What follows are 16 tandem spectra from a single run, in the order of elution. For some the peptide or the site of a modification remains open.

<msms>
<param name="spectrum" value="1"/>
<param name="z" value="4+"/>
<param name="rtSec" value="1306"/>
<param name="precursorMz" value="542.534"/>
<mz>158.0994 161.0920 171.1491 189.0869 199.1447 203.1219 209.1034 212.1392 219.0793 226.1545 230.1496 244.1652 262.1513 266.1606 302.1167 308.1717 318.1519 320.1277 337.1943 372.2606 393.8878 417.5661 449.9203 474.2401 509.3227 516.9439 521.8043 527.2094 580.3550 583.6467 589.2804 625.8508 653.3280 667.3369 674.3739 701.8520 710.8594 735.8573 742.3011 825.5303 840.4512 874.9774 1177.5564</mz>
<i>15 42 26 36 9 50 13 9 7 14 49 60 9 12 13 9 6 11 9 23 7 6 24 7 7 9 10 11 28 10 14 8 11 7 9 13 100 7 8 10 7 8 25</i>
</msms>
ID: TSMVVTKPQGEDSQVAHKPK
Reliability: good, 90%
Other contenders: none
Explained intensity: 71% | From protein: Inter-alpha-trypsin inhibitor heavy chain H3 isoform X1 (LOC106565161, A0A1S3L906) | Measured neutral mass: 2166.107 Da
Matched peaks: 161.09 a2, 171.15 internal VV-CO, 189.09 b2, 199.14 internal VV, 209.10 internal AH, 212.14 internal TK-H2O, 219.08 internal SM, 226.15 y2-H2O, 230.15 internal TK, 244.17 y2, 266.16 internal HK, 302.12 b3-H2O, 308.17 internal VAH, 320.13 b3, 372.26 y3, 474.24 y13³⁺, 509.32 y4, 516.94 y14³⁺, 527.21 internal PQGED, 580.36 y5, 583.65 y16³⁺, 653.33 y12-H2O²⁺, 701.85 y13-H2O²⁺, 710.86 y13²⁺, 735.86 b14-H2O²⁺, 874.98 y16²⁺

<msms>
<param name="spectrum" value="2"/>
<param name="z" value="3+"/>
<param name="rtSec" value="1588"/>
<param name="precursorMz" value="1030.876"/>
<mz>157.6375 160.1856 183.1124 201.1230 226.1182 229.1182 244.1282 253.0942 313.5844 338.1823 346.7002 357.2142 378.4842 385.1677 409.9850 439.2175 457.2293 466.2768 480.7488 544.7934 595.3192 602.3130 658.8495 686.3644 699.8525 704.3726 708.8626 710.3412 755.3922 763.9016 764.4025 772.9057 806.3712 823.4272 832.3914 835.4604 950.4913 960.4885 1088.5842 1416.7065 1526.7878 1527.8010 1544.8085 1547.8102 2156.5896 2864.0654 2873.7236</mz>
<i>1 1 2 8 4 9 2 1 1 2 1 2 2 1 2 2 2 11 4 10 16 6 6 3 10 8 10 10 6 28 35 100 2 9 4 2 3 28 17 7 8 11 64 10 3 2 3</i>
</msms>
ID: unknown
Measured neutral mass: 3089.606 Da

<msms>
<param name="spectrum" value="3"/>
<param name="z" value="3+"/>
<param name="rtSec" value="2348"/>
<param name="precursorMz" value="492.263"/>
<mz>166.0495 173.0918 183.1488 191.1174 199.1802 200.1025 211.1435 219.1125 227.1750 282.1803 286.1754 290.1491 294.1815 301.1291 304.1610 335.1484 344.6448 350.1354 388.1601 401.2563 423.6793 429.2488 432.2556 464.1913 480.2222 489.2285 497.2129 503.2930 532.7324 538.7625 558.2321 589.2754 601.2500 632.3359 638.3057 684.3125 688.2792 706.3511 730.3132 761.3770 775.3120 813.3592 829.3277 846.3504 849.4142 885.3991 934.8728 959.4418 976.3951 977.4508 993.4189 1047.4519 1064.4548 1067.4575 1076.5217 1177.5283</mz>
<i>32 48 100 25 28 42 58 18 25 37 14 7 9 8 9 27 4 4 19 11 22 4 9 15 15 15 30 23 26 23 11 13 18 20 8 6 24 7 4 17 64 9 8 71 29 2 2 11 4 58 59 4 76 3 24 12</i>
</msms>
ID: TALLVESEEAKER
Reliability: firm, 99%
Other contenders: none
Explained intensity: 22% | Measured neutral mass: 1473.767 Da
Matched peaks: 173.09 b2, 286.18 b3, 304.16 y2, 432.26 y3, 480.22 y8-H2O²⁺, 489.23 y8²⁺, 503.29 y4, 538.76 y9²⁺, 632.34 y5, 761.38 y6, 959.44 y8-H2O, 977.45 y8, 1076.52 y9

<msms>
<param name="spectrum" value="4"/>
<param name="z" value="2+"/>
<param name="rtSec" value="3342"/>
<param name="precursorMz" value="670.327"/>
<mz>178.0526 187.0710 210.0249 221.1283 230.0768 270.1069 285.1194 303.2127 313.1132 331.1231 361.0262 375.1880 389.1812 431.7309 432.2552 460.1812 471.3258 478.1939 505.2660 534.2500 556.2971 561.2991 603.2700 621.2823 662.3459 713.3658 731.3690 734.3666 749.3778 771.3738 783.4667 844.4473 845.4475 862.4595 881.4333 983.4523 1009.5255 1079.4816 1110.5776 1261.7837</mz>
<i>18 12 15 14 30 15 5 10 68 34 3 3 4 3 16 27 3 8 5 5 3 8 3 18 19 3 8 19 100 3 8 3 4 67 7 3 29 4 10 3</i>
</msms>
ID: [Carbamyl]-GETFLSTEERK
Reliability: good, 90%
Other contenders: none
Explained intensity: 72% | Measured neutral mass: 1338.639 Da
Matched peaks: 230.08 b2, 303.21 y2, 313.11 b3-H2O, 331.12 b3, 375.19 y6²⁺, 431.73 y7²⁺, 432.26 y3, 460.18 b4-H2O, 478.19 b4, 505.27 y8²⁺, 561.30 y4, 662.35 y5, 731.37 y6-H2O, 749.38 y6, 844.45 y7-H2O, 862.46 y7, 1009.53 y8, 1110.58 y9

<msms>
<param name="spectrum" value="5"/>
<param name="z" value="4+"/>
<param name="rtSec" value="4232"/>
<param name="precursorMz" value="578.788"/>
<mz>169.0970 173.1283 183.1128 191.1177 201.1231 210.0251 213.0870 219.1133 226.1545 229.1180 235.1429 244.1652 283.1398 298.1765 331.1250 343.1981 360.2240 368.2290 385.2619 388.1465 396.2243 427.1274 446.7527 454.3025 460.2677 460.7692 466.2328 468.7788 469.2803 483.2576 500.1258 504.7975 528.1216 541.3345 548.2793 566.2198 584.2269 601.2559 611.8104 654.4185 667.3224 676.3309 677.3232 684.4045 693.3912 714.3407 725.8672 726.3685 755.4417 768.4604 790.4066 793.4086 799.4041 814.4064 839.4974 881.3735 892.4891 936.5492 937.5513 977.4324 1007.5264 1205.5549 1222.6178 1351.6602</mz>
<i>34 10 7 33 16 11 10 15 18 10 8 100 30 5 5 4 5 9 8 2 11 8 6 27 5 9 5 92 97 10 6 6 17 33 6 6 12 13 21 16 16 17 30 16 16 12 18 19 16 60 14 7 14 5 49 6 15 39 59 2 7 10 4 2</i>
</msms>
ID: VGSNENIFVESQDHAGGPLNVK isolated at M+1
Reliability: good, 90%
Other contenders: none
Explained intensity: 17% | Measured neutral mass: 2311.123 Da (M+1 peak)
Matched peaks: 343.20 y3-NH3, 360.22 y3, 446.75 y9²⁺, 584.23 b6-NH3, 601.26 b6, 611.81 y12²⁺, 667.32 y13-H2O²⁺, 676.33 y13²⁺, 684.40 y7, 714.34 b7, 725.87 y14²⁺, 726.37 y14²⁺ 13C, 755.44 y8, 799.40 y15²⁺, 1007.53 y10, 1222.62 y12, 1351.66 y13

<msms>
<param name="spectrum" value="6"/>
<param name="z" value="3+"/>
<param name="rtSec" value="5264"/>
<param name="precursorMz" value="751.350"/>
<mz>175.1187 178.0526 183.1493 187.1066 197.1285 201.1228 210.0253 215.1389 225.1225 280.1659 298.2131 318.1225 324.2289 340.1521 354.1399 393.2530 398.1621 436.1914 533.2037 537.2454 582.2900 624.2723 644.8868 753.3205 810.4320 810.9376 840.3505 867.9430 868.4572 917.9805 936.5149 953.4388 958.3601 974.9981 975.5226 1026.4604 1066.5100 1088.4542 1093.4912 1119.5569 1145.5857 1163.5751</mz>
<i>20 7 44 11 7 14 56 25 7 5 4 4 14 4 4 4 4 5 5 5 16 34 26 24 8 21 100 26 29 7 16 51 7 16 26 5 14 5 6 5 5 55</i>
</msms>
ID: GIDNQDC[Carbamidomethyl]TAIPLISESTTC[Carbamidomethyl]R isolated at M+1
Reliability: fair, 70%
Other contenders: GIDNQDC[Carbamidomethyl]TALPLISESTTC[Carbamidomethyl]R isolated at M+1 - speculative, 15%
I/L variants: identical fragment masses.
Measured neutral mass: 2251.028 Da (M+1 peak)
Matched peaks for the leading candidate: 175.12 y1, 201.12 internal IS, 318.12 y2-NH3, 324.23 internal IPL, 436.19 y3, 537.25 y4, 582.29 y10²⁺, 624.27 y5, 753.32 y6, 840.35 y7, 953.44 y8, 958.36 b9-NH3, 1066.51 y9, 1088.45 b10, 1163.58 y10

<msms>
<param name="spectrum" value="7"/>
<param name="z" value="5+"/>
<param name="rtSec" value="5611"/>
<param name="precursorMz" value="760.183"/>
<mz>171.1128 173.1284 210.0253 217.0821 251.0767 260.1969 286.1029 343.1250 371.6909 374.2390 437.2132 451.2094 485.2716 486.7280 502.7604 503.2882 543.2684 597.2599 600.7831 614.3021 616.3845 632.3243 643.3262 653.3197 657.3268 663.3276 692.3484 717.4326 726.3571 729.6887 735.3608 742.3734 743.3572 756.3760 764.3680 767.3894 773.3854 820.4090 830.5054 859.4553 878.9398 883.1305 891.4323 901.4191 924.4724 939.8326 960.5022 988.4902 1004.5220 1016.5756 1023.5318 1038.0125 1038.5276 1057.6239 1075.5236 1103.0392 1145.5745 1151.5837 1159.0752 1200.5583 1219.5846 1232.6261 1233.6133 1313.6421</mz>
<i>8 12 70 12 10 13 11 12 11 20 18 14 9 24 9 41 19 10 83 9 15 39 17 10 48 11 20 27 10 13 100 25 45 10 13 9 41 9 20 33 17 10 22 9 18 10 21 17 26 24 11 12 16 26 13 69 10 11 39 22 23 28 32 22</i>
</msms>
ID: MSLHSHAHALDLPTGAAHQVELFLGSDTVQEENIK isolated at M+1
Reliability: firm, 99%
Other contenders: none
Explained intensity: 58% | Measured neutral mass: 3795.879 Da (M+1 peak)
Matched peaks: 171.11 internal LG, 217.08 internal DT, 260.20 y2, 371.69 y6-H2O²⁺, 374.24 y3, 437.21 internal HALD, 451.21 b8²⁺, 485.27 y4-H2O, 486.73 b9²⁺, 503.29 y4, 543.27 b10²⁺, 600.78 b11²⁺, 632.32 y5, 657.33 b12²⁺, 692.35 b20³⁺, 735.36 b21³⁺, 742.37 y6-H2O, 743.36 y6-NH3, 756.38 b14²⁺, 820.41 b16²⁺, 859.46 y7, 901.42 b8, 960.50 y8, 988.49 b19²⁺, 1038.01 b20²⁺, 1075.52 y9, 1159.08 b22²⁺, 1200.56 b11, 1219.58 y11, 1232.63 b23²⁺, 1233.61 y23-NH3²⁺, 1313.64 b12

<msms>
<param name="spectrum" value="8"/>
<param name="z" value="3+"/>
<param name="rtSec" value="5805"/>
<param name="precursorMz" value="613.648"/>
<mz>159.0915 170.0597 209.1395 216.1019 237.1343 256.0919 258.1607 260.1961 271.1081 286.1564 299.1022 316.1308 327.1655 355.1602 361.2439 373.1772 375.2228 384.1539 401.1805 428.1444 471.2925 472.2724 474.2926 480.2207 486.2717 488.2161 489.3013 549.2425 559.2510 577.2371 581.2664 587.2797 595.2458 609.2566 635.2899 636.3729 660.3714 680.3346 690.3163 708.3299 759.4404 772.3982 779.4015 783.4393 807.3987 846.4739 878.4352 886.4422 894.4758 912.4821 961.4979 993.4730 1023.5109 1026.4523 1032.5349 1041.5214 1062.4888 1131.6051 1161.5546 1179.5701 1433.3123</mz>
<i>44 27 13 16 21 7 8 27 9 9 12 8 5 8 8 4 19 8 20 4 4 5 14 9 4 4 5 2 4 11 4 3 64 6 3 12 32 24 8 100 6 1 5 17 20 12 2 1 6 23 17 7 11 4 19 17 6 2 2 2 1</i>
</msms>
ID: HVGADDLVADSVWVDIK
Reliability: firm, 99%
Other contenders: none
Explained intensity: 68% | Measured neutral mass: 1837.922 Da
Matched peaks: 159.09 Imm-W, 209.14 a2, 237.13 b2, 258.16 internal VW-CO, 260.20 y2, 286.16 internal VW, 375.22 y3, 401.18 internal WVD, 474.29 y4, 480.22 b5, 488.22 internal DSVW, 577.24 b6-H2O, 595.25 b6, 660.37 y5, 680.33 a7, 690.32 b7-H2O, 708.33 b7, 759.44 y6, 779.40 a8, 807.40 b8, 846.47 y7, 878.44 b9, 961.50 y8, 993.47 b10, 1032.53 y9, 1062.49 b11-H2O, 1131.61 y10, 1161.55 b12-H2O, 1179.57 b12

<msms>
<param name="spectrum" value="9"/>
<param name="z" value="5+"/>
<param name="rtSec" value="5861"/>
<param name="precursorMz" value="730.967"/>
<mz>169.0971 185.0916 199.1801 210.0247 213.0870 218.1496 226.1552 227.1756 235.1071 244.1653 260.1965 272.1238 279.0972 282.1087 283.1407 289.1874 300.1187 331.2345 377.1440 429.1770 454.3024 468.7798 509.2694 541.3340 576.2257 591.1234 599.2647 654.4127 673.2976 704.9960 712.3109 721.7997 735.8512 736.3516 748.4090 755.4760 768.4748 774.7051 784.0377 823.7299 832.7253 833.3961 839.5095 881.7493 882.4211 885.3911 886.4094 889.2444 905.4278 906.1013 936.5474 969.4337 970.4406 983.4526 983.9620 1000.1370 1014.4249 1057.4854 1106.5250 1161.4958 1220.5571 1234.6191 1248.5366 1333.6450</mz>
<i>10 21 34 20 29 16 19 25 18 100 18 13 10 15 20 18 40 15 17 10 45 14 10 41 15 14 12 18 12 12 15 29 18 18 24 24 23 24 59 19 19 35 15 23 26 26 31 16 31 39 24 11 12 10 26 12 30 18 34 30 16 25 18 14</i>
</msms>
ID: YDVLRDSNAGELHVSDGHFVHFFAPANLSPLPK isolated at M+1
Reliability: firm, 99%
Other contenders: none
Explained intensity: 37% | Measured neutral mass: 3649.799 Da (M+1 peak)
Matched peaks: 226.16 y2-H2O, 244.17 y2, 279.10 b2, 283.14 internal PAN, 454.30 y4, 468.78 y9²⁺, 541.33 y5, 654.41 y6, 705.00 b19³⁺, 735.85 b13²⁺, 736.35 b13²⁺ 13C, 832.73 b22³⁺, 881.75 b23³⁺, 886.41 b16²⁺, 905.43 b24³⁺, 936.55 y9, 983.45 b18²⁺, 983.96 b18²⁺ 13C, 1106.53 b20²⁺, 1220.56 b11, 1333.65 b12

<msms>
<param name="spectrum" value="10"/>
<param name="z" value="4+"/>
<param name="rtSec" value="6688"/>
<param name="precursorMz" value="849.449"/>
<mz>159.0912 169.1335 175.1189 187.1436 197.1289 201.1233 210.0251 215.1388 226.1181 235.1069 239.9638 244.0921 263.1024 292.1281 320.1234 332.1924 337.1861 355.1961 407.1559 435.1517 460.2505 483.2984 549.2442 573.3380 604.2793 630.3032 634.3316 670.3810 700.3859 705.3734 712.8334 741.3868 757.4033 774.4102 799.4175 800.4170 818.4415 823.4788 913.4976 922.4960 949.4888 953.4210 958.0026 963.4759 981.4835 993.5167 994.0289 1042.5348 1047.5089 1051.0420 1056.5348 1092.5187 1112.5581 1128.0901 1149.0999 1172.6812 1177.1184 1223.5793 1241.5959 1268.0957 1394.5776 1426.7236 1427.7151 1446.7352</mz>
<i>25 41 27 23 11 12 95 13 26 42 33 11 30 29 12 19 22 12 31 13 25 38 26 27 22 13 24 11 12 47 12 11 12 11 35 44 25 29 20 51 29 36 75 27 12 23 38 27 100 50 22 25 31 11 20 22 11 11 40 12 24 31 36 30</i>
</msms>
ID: [Carbamyl]-SLKEELGIEGPVNAAFVC[Carbamidomethyl]AGHHIVHIIQGQK
Reliability: speculative, 35%
Other contenders: something else - fair, 65%
Measured neutral mass: 3393.767 Da
Matched peaks: 226.12 b2-H2O, 332.19 y3, 355.20 b3-NH3, 460.25 y4, 573.34 y5, 630.30 b5, 705.37 b13²⁺, 799.42 y14²⁺, 800.42 b7, 823.48 y7, 913.50 b8, 922.50 y16²⁺, 949.49 y17-NH3²⁺, 958.00 y17²⁺, 993.52 y18²⁺, 1042.53 b9, 1172.68 y10, 1177.12 y22²⁺

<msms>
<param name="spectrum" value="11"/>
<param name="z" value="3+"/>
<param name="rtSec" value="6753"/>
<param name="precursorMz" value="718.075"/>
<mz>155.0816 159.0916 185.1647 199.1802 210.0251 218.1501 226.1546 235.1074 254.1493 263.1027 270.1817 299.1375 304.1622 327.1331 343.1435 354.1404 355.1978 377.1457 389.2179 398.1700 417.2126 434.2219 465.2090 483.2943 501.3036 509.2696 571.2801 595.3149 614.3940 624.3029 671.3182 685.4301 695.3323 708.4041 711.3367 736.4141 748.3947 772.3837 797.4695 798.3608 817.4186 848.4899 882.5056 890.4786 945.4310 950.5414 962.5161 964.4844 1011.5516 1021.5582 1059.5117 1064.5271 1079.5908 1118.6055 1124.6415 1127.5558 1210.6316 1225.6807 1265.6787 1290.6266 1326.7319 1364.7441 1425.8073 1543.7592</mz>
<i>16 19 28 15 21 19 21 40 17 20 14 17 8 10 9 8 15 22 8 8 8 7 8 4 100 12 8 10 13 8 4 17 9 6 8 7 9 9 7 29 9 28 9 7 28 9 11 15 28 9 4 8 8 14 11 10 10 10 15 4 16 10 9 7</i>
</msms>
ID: GTGQGVLLVTTLYYAIPKEK isolated at M+1
Reliability: good, 90%
Other contenders: none
Explained intensity: 33% | From protein: Complement C3 isoform X1 (LOC106564830, A0A1S3L7F1) | Measured neutral mass: 2151.203 Da (M+1 peak)
Matched peaks: 270.18 internal GVL, 327.13 b4-NH3, 355.20 internal PKE, 398.17 internal YYA, 483.29 y4-H2O, 501.30 y4, 595.31 b7-H2O, 614.39 y5, 685.43 y6, 708.40 b8-H2O, 848.49 y7, 1011.55 y8, 1124.64 y9, 1225.68 y10, 1326.73 y11, 1425.81 y12

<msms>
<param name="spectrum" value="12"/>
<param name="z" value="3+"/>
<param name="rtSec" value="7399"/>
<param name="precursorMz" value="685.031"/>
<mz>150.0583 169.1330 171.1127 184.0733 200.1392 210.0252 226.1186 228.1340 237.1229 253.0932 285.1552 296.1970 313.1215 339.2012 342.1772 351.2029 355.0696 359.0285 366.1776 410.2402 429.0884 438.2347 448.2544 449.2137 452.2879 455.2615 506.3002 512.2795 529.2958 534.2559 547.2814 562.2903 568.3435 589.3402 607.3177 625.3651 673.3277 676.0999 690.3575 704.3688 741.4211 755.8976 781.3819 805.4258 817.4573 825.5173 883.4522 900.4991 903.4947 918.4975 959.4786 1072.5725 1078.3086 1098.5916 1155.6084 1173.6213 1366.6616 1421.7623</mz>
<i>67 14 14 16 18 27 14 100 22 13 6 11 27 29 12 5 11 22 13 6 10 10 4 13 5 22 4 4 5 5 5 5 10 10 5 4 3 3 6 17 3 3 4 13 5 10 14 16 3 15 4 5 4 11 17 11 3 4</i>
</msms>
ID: INLNLGPTPIQIHDLTYM
Reliability: good, 90%
Other contenders: none
Explained intensity: 47% | Measured neutral mass: 2052.071 Da
Matched peaks: 150.06 y1, 200.14 a2, 228.13 b2, 285.16 internal NLG, 313.12 y2, 339.20 internal PIQ, 342.18 internal NLN, 366.18 internal IHD, 438.23 b4-NH3, 452.29 internal PIQI, 455.26 b4, 568.34 b5, 625.37 b6, 704.37 internal PIQIHD, 903.49 b9-NH3

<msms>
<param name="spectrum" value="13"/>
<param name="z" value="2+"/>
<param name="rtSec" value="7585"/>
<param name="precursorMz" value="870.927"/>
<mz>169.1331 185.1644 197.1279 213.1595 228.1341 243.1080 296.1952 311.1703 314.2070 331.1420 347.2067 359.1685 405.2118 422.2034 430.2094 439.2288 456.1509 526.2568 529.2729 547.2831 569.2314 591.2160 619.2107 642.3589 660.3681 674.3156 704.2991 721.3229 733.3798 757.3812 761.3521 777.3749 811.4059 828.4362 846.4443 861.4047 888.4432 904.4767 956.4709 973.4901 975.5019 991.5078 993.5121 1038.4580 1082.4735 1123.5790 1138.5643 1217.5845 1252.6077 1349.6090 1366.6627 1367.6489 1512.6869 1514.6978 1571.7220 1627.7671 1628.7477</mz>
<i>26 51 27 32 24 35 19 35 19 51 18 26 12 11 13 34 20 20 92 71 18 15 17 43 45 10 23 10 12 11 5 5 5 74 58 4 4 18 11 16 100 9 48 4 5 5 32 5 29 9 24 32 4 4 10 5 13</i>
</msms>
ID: unknown
Measured neutral mass: 1739.839 Da

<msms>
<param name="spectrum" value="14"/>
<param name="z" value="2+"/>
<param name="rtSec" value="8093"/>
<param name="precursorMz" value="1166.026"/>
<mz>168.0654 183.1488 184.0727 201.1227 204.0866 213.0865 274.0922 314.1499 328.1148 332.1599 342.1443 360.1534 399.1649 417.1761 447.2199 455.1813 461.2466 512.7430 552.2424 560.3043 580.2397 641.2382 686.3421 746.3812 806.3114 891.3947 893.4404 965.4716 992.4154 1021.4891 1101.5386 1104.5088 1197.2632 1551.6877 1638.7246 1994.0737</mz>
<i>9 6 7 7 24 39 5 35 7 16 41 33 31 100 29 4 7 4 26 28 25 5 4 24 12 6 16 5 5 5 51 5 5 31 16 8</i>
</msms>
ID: [Delta:H(2)C(2)]-EGFGYLSPDDTTEFWLGNEK
Reliability: good, 90%
Other contenders: none
Explained intensity: 69% | Measured neutral mass: 2330.037 Da
Matched peaks: 201.12 internal LS, 213.09 b2, 328.11 internal PDD, 332.16 a3, 342.14 b3-H2O, 360.15 b3, 399.16 b4-H2O, 417.18 b4, 447.22 y4, 552.24 a5, 560.30 y5, 580.24 b5, 746.38 y6, 893.44 y7, 1551.69 y13, 1638.72 y14

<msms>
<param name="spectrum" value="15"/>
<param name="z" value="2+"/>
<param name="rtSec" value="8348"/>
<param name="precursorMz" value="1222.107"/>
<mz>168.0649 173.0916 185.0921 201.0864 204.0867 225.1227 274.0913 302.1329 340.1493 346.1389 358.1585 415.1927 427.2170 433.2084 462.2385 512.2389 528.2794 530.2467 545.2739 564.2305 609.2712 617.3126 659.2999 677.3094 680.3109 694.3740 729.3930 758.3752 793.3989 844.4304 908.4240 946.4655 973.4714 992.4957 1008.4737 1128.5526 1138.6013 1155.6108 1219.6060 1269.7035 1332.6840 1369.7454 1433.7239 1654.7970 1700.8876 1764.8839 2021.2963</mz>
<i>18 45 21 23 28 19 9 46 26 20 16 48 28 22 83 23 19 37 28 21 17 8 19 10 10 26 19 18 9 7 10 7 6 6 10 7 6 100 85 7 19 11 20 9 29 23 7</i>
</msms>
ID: TAELDFPSFTIPLTDLAM[Oxidation]PSMK isolated at M+2
Reliability: firm, 99%
Other contenders: none
Explained intensity: 73% | From protein: Apolipoprotein B-100 isoform X1 (apobb.1, A0A1S3M8X5) | Measured neutral mass: 2442.199 Da (M+2 peak)
Matched peaks: 173.09 b2, 185.09 internal PS, 201.09 internal AE, 302.13 b3, 340.15 internal ELD-H2O, 358.16 internal ELD, 427.22 internal PLTD, 433.21 internal PSFT, 462.24 y4, 512.24 b5-H2O, 530.25 b5, 545.27 y5-CH4SO, 609.27 y5, 659.30 b6-H2O, 677.31 b6, 680.31 y6, 729.39 y7-CH4SO, 793.40 y7, 908.42 y8, 1008.47 b9, 1155.61 y11-CH4SO, 1219.61 y11, 1332.68 y12, 1369.75 y13-CH4SO, 1433.72 y13, 1700.89 y16-CH4SO, 1764.88 y16

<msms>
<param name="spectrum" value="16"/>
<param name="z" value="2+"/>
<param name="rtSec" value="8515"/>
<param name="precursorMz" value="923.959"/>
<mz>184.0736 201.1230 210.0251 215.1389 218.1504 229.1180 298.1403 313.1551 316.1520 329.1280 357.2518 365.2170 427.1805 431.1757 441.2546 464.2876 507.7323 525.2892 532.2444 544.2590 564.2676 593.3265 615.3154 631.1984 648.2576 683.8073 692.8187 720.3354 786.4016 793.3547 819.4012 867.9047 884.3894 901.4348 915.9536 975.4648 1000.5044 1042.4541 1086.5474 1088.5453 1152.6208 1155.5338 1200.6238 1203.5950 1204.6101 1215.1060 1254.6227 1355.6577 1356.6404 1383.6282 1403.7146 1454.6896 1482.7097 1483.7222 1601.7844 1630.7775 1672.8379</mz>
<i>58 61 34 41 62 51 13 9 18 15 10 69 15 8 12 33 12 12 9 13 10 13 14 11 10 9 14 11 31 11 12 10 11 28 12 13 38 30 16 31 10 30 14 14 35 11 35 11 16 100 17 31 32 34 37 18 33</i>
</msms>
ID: LTDNSLDNFLVEVFAK and a sodium ion in place of a proton (+21.982 Da), position not fixed by the fragments
Reliability: good, 90%
Other contenders: none
From protein: Inter-alpha-trypsin inhibitor heavy chain H3 (LOC106565822, A0A1S3LD30) | Measured neutral mass: 1845.903 Da
Matched peaks: 201.12 y2-NH3, 215.14 b2, 218.15 y2, 229.12 internal VE, 365.22 y3, 427.18 b4-NH3, 464.29 y4, 525.29 y9-NH3²⁺, 593.33 y5, 1042.45 b9, 1155.53 b10, 1203.60 y10, 1254.62 b11, 1383.63 b12, 1403.71 y12, 1482.71 b13, 1483.72 b13 13C

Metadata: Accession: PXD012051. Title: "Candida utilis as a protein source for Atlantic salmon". This sample is of Salmo salar origin. The sample: material: blood plasma. Protein cleavage by trypsin. Spectra from Q Exactive.